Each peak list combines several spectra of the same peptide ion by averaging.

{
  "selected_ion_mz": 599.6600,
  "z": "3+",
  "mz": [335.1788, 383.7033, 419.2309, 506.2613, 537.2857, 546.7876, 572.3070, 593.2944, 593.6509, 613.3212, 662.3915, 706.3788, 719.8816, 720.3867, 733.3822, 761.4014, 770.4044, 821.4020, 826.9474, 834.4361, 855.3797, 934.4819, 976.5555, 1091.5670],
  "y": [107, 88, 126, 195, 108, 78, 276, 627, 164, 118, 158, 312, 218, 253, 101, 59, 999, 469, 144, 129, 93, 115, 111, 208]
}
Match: SGLTGRPPPLDLSSFPR 0.99
Mods: none; Molecular formula: C80H129N23O24; Monoisotopic mass: 1795.9581 Da; Backbone bonds with an ion: 12 of 16
Assignments: b7^2 at 335.1788, b8^2 at 383.7033, y3 at 419.2309, y4 at 506.2613, b11-H2O^2 at 537.2857, b6 at 572.3070, y5 at 593.2944, parent-H2O^3 at 593.6509, y11^2 at 613.3212, y6 at 706.3788, y13^2 at 719.8816, y13^2+i at 720.3867, y14-H2O^2 at 761.4014, y14^2 at 770.4044, y7 at 821.4020, y15^2 at 826.9474, y8 at 934.4819, b11 at 1091.5670

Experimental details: Sample species: Zea mays. Fragmentation: CID.